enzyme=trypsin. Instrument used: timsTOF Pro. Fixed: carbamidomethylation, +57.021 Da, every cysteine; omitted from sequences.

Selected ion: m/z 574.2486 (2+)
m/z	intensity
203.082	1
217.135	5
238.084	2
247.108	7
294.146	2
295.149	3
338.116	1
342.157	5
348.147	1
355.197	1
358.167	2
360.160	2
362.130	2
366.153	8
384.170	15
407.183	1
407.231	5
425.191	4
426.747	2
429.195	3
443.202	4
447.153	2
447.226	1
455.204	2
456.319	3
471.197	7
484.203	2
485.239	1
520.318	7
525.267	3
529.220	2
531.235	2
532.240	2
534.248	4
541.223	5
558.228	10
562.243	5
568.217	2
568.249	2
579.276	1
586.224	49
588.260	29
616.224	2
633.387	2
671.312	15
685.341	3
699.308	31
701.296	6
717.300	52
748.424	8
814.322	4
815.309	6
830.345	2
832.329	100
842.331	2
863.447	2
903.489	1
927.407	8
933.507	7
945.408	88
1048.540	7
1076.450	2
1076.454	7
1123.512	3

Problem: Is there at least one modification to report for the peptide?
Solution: Nope.

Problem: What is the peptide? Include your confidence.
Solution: {"AMIDEGFHPM": "near certain"}

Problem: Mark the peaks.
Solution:
m/z 203.082: b2
m/z 247.108: y2
m/z 342.157: int. GFH
m/z 360.160: int. MID
m/z 384.170: y3
m/z 471.197: int. EGFH
m/z 531.235: y4
m/z 588.260: y5
m/z 717.300: y6
m/z 814.322: y7-H2O
m/z 832.329: y7
m/z 927.407: y8-H2O
m/z 945.408: y8
m/z 1076.454: y9

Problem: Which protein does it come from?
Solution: Probable glycine dehydrogenase (decarboxylating) subunit 2 (gcvPB, Q9A354), residues 432 to 441.